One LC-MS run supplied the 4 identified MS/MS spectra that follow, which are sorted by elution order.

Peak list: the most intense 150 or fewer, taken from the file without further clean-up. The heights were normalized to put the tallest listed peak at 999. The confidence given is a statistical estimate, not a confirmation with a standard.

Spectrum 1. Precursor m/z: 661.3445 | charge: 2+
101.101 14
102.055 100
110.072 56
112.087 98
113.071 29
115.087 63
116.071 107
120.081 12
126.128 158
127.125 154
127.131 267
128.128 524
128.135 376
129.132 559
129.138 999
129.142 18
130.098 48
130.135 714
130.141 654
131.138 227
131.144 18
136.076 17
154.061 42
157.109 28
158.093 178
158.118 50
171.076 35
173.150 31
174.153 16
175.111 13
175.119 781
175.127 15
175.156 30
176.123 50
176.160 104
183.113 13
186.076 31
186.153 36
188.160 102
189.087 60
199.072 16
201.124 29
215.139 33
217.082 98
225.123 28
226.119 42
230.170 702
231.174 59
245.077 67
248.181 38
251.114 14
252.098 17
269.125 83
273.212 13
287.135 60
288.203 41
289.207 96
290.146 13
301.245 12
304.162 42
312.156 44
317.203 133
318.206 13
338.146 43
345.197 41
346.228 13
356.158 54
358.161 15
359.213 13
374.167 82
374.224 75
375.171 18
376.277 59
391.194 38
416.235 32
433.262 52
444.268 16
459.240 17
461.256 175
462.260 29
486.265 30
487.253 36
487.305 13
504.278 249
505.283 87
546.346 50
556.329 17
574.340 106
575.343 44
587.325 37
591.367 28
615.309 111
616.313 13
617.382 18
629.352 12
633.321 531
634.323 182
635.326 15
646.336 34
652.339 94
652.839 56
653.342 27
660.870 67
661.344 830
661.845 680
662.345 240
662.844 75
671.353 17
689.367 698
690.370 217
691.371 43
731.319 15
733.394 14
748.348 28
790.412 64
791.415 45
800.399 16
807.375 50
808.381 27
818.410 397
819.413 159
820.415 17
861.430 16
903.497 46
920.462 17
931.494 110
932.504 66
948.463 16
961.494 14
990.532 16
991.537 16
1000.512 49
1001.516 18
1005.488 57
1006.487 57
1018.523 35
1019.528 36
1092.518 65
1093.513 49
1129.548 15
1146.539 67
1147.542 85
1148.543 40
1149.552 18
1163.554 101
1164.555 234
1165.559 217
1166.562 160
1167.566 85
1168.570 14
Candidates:
1) [TMT6plex]-SGSLDELSER [high, 99%]
Modified residues: a TMT 6/10/11-plex tag on the N-terminus
Error: +1.5 ppm
Share of listed intensity explained: 82%
Identified fragments: 175.119 [y1]; 304.162 [y2]; 391.194 [y3]; 504.278 [y4]; 633.321 [y5]; 748.348 [y6]; 861.430 [y7]; 948.463 [y8]; 1005.488 [y9]; 317.203 [b1]; 374.224 [b2]; 461.256 [b3]; 574.340 [b4]; 689.367 [b5]; 818.410 [b6]; 931.494 [b7]; 1018.523 [b8]; 157.109 [y1-H2O]; 158.093 [y1-NH3]; 287.135 [y2-NH3]; 374.167 [y3-NH3]; 486.265 [y4-H2O]; 487.253 [y4-NH3]; 615.309 [y5-H2O]; 731.319 [y6-NH3]; 556.329 [b4-H2O]; 671.353 [b5-H2O]; 800.399 [b6-H2O]; 1000.512 [b8-H2O]; 1129.548 [b9-H2O]; 289.207 [a1]; 346.228 [a2]; 433.262 [a3]; 546.346 [a4]; 790.412 [a6]; 903.497 [a7]; 990.532 [a8]; 652.339 [parent-H2O 2+]; 661.344 [parent 2+]; 183.113 [int(SL-H2O)]; 189.087 [int(SE-CO)]; 199.072 [int(SE-H2O)]; 201.124 [int(SL)]; 217.082 [int(SE)]; 245.077 [int(DE)]; 358.161 [int(LDE)]; 102.055 [immonium E]; 112.087 [immonium R-NH3]; 230.170 [tag ion]; 126.128 [reporter]; 127.125 [reporter]; 127.131 [reporter]; 128.128 [reporter]; 128.135 [reporter]; 129.132 [reporter]; 129.138 [reporter]; 129.142 [reporter]; 130.135 [reporter]; 130.141 [reporter]; 131.138 [reporter]; 131.144 [reporter]; 176.123 [y1 iso1]; 231.174 [tag ion iso1]; 318.206 [b1 iso1]; 375.171 [y3-NH3 iso1]; 462.260 [b3 iso1]; 505.283 [y4 iso1]; 575.343 [b4 iso1]; 616.313 [y5-H2O iso1]; 634.323 [y5 iso1]; 635.326 [y5 iso2]; 652.839 [parent-H2O 2+ iso1]; 653.342 [parent-H2O 2+ iso2]; 661.845 [parent 2+ iso1]; 662.345 [parent 2+ iso2]; 662.844 [parent 2+ iso3]; 690.370 [b5 iso1]; 691.371 [b5 iso2]; 791.415 [a6 iso1]; 819.413 [b6 iso1]; 820.415 [b6 iso2]; 932.504 [b7 iso1]; 991.537 [a8 iso1]; 1001.516 [b8-H2O iso1]; 1006.487 [y9 iso1]; 1019.528 [b8 iso1]

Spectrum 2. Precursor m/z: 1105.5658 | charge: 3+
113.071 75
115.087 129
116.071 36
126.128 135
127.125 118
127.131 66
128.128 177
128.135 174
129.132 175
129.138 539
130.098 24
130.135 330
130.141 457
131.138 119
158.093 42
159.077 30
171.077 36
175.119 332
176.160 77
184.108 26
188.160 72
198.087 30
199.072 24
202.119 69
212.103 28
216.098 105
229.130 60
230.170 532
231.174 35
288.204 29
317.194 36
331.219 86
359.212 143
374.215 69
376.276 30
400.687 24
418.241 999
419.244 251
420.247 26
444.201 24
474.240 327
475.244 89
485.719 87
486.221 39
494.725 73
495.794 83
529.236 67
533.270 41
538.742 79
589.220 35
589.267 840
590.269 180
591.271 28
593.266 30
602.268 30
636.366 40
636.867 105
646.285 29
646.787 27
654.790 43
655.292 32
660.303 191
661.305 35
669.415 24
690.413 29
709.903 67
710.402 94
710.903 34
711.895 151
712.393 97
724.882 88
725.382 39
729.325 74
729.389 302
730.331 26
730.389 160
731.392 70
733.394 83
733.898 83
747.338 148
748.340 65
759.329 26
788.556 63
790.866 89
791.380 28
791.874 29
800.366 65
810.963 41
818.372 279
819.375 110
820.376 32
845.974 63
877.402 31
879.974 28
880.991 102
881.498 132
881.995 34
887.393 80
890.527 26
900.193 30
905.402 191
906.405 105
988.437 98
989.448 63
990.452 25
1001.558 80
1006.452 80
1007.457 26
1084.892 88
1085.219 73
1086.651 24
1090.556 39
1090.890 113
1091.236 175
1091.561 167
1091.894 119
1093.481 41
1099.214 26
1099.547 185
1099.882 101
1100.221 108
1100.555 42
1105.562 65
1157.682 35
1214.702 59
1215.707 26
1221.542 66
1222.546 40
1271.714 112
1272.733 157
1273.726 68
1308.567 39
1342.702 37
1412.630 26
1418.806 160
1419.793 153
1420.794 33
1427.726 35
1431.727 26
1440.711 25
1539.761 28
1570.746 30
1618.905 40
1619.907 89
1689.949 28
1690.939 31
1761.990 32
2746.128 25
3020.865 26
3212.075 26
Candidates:
1) [TMT6plex]-EDDASASTSQSSRAASIFGGAK[TMT6plex]PVDTAAR via the M+3 peak [fairly high, 90%]
Modified residues: a TMT 6/10/11-plex tag on the N-terminus and a TMT 6/10/11-plex tag on K22
Share of listed intensity explained: 69%
Protein: Eukaryotic translation initiation factor 4B (Eif4b, Q8BGD9)
Position in protein: 344-372
Taxon: Mus musculus
Identified fragments: 175.119 [y1]; 317.194 [y3]; 418.241 [y4]; 533.270 [y5]; 729.389 [y7]; 1086.651 [y8]; 1157.682 [y9]; 1214.702 [y10]; 1271.714 [y11]; 636.366 [y11 2+]; 1418.806 [y12]; 709.903 [y12 2+]; 1618.905 [y14]; 1689.949 [y15]; 880.991 [y16 2+]; 359.212 [b1]; 474.240 [b2]; 589.267 [b3]; 660.303 [b4]; 747.338 [b5]; 818.372 [b6]; 905.402 [b7]; 1006.452 [b8]; 1093.481 [b9]; 1221.542 [b10]; 1308.567 [b11]; 158.093 [y1-NH3]; 229.130 [y2-NH3]; 729.325 [b5-H2O]; 800.366 [b6-H2O]; 887.393 [b7-H2O]; 988.437 [b8-H2O]; 331.219 [a1]; 159.077 [int(AS)]; 198.087 [int(SQ-H2O)]; 216.098 [int(SQ)]; 669.415 [int(K[TMT6plex]PVD)]; 230.170 [tag ion]; 126.128 [reporter]; 127.125 [reporter]; 127.131 [reporter]; 128.128 [reporter]; 128.135 [reporter]; 129.132 [reporter]; 129.138 [reporter]; 130.135 [reporter]; 130.141 [reporter]; 131.138 [reporter]; 231.174 [tag ion iso1]; 419.244 [y4 iso1]; 420.247 [y4 iso2]; 475.244 [b2 iso1]; 590.269 [b3 iso1]; 591.271 [b3 iso2]; 636.867 [y11 2+ iso1]; 661.305 [b4 iso1]; 710.402 [y12 2+ iso1]; 710.903 [y12 2+ iso2]; 730.331 [b5-H2O iso1]; 730.389 [y7 iso1]; 731.392 [y7 iso2]; 748.340 [b5 iso1]; 819.375 [b6 iso1]; 820.376 [b6 iso2]; 881.498 [y16 2+ iso1]; 881.995 [y16 2+ iso2]; 906.405 [b7 iso1]; 989.448 [b8-H2O iso1]; 990.452 [b8-H2O iso2]; 1007.457 [b8 iso1]; 1215.707 [y10 iso1]; 1222.546 [b10 iso1]; 1619.907 [y14 iso1]; 1690.939 [y15 iso1]

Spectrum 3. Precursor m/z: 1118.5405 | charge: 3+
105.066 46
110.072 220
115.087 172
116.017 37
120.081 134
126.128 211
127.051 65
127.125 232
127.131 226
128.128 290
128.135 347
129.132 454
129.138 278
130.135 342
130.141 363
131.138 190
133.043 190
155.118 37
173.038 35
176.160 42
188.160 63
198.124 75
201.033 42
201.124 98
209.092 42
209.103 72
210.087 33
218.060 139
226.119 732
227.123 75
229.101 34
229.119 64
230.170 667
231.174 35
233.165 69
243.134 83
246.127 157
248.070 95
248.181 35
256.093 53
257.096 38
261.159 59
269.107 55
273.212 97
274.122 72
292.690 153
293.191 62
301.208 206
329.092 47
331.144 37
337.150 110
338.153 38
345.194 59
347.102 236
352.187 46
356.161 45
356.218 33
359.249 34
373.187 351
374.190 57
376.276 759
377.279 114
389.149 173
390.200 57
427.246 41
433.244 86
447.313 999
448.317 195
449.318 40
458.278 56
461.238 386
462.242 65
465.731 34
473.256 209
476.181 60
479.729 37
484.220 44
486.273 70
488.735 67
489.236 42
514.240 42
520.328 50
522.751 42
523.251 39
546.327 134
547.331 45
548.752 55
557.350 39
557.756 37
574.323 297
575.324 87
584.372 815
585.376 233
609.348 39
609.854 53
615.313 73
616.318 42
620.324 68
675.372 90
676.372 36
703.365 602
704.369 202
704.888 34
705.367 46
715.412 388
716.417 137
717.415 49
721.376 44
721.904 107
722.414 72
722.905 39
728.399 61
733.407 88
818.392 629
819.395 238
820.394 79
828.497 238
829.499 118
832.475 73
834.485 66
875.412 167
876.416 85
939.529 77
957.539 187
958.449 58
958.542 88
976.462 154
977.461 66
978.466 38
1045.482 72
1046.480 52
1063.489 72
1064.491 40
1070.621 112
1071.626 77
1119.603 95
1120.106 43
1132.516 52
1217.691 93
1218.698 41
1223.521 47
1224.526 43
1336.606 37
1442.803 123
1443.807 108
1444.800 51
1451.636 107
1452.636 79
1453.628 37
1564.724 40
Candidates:
1) [TMT6plex]-AC[Carbamidomethyl]IEN[Deamidated]GTSC[Carbamidomethyl]IDIC[Carbamidomethyl]GEPQFLELMHAK[TMT6plex] via the M+1 peak [fairly high, 90%]
Modified residues: a TMT 6/10/11-plex tag on the N-terminus, carbamidomethylation on C2, deamidation on N5, carbamidomethylation on C9, carbamidomethylation on C13 and a TMT 6/10/11-plex tag on K25
Share of listed intensity explained: 87%
Protein: Saccharopine dehydrogenase-like oxidoreductase (Sccpdh, Q8R127)
Position in protein: 112-136
Taxon: Mus musculus
Identified fragments: 376.276 [y1]; 447.313 [y2]; 584.372 [y3]; 292.690 [y3 2+]; 715.412 [y4]; 828.497 [y5]; 957.539 [y6]; 1070.621 [y7]; 1217.691 [y8]; 609.348 [y8 2+]; 1442.803 [y10]; 721.904 [y10 2+]; 301.208 [b1]; 461.238 [b2]; 574.323 [b3]; 703.365 [b4]; 818.392 [b5]; 875.412 [b6]; 976.462 [b7]; 1063.489 [b8]; 1223.521 [b9]; 1336.606 [b10]; 1451.636 [b11]; 1564.724 [b12]; 359.249 [y1-NH3]; 939.529 [y6-H2O]; 958.449 [b7-H2O]; 1045.482 [b8-H2O]; 273.212 [a1]; 433.244 [a2]; 546.327 [a3]; 675.372 [a4]; 198.124 [int(PQ-CO)]; 201.124 [int(ID-CO)]; 209.103 [int(HA)]; 218.060 [int(C[Carbamidomethyl]G)]; 226.119 [int(PQ)]; 229.119 [int(ID)]; 233.165 [int(FL-CO)]; 243.134 [int(IE)]; 246.127 [int(C[Carbamidomethyl]I-CO)]; 248.070 [int(SC[Carbamidomethyl])]; 261.159 [int(FL)]; 269.107 [int(MH)]; 274.122 [int(C[Carbamidomethyl]I)]; 329.092 [int(C[Carbamidomethyl]GE-H2O)]; 331.144 [int(IC[Carbamidomethyl]G)]; 347.102 [int(C[Carbamidomethyl]GE)]; 356.218 [int(LEL)]; 373.187 [int(PQF)]; 389.149 [int(C[Carbamidomethyl]ID)]; 390.200 [int(FLE)]; 476.181 [int(SC[Carbamidomethyl]ID)]; 486.273 [int(PQFL)]; 615.313 [int(PQFLE)]; 728.399 [int(PQFLEL)]; 110.072 [immonium H]; 120.081 [immonium F]; 133.043 [immonium C(cam)]; 230.170 [tag ion]; 126.128 [reporter]; 127.125 [reporter]; 127.131 [reporter]; 128.128 [reporter]; 128.135 [reporter]; 129.132 [reporter]; 129.138 [reporter]; 130.135 [reporter]; 130.141 [reporter]; 131.138 [reporter]; 227.123 [int(PQ) iso1]; 231.174 [tag ion iso1]; 293.191 [y3 2+ iso1]; 374.190 [int(PQF) iso1]; 377.279 [y1 iso1]; 448.317 [y2 iso1]; 449.318 [y2 iso2]; 462.242 [b2 iso1]; 547.331 [a3 iso1]; 575.324 [b3 iso1]; 585.376 [y3 iso1]; 609.854 [y8 2+ iso1]; 616.318 [int(PQFLE) iso1]; 676.372 [a4 iso1]; 704.369 [b4 iso1]; 705.367 [b4 iso2]; 716.417 [y4 iso1]; 717.415 [y4 iso2]; 819.395 [b5 iso1]; 820.394 [b5 iso2]; 829.499 [y5 iso1]; 876.416 [b6 iso1]; 958.542 [y6 iso1]; 977.461 [b7 iso1]; 978.466 [b7 iso2]; 1046.480 [b8-H2O iso1]; 1064.491 [b8 iso1]; 1071.626 [y7 iso1]; 1218.698 [y8 iso1]; 1224.526 [b9 iso1]; 1443.807 [y10 iso1]; 1444.800 [y10 iso2]; 1452.636 [b11 iso1]; 1453.628 [b11 iso2]

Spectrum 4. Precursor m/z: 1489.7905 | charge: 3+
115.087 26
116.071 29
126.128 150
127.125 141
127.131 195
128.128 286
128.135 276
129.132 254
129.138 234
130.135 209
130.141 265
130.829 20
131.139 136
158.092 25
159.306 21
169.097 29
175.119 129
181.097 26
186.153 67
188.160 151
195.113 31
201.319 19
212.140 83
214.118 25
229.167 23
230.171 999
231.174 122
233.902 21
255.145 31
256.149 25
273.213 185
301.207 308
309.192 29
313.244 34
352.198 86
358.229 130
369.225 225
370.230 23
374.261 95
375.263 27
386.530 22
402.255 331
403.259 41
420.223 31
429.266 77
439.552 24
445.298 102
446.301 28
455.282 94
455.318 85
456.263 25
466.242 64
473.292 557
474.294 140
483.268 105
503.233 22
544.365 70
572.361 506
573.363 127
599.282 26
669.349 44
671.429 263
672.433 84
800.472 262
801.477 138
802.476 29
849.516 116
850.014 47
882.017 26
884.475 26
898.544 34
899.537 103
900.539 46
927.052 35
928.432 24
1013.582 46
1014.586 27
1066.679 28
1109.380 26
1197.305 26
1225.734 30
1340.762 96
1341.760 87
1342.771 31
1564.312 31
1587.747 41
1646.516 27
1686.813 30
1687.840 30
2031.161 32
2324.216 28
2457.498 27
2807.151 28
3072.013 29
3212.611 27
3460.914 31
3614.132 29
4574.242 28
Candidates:
1) [TMT6plex]-ATAVVEVNVLDK[TMT6plex]PGPPAAFDITDVTNESC[Carbamidomethyl]LLTWNPPR via the M+2 peak [fairly high, 90%]
Modified residues: a TMT 6/10/11-plex tag on the N-terminus, a TMT 6/10/11-plex tag on K12 and carbamidomethylation on C29
Share of listed intensity explained: 85%
Protein: Titin (Ttn, A2ASS6)
Position in protein: 15561-15597
Taxon: Mus musculus
Identified fragments: 175.119 [y1]; 369.225 [y3]; 483.268 [y4]; 669.349 [y5]; 1587.747 [y13]; 1686.813 [y14]; 301.207 [b1]; 402.255 [b2]; 473.292 [b3]; 572.361 [b4]; 671.429 [b5]; 800.472 [b6]; 899.537 [b7]; 1013.582 [b8]; 1225.734 [b10]; 1340.762 [b11]; 849.516 [b12 2+]; 158.092 [y1-NH3]; 255.145 [y2-NH3]; 352.198 [y3-NH3]; 466.242 [y4-NH3]; 455.282 [b3-H2O]; 273.213 [a1]; 374.261 [a2]; 445.298 [a3]; 544.365 [a4]; 169.097 [int(PA)]; 195.113 [int(PP)]; 214.118 [int(VN)]; 420.223 [int(PGPPA)]; 455.318 [int(K[TMT6plex]P)]; 599.282 [int(PPAAFD)]; 230.171 [tag ion]; 126.128 [reporter]; 127.125 [reporter]; 127.131 [reporter]; 128.128 [reporter]; 128.135 [reporter]; 129.132 [reporter]; 129.138 [reporter]; 130.135 [reporter]; 130.141 [reporter]; 131.139 [reporter]; 231.174 [tag ion iso1]; 370.230 [y3 iso1]; 375.263 [a2 iso1]; 403.259 [b2 iso1]; 446.301 [a3 iso1]; 474.294 [b3 iso1]; 573.363 [b4 iso1]; 672.433 [b5 iso1]; 801.477 [b6 iso1]; 802.476 [b6 iso2]; 850.014 [b12 2+ iso1]; 900.539 [b7 iso1]; 1014.586 [b8 iso1]; 1341.760 [b11 iso1]; 1342.771 [b11 iso2]

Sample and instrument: This one is from Mus musculus. Recorded for this sample: strain: C57BL/6 background; material: tibialis anterior muscle; health: mixed: healthy and Duchenne muscular dystrophy models; multiplexed genotypes: wild type, mdx, mdx52 (3 mice each); fraction: IEF fraction 24. Protease: trypsin. Acquisition details: instrument Q Exactive, fragmentation HCD.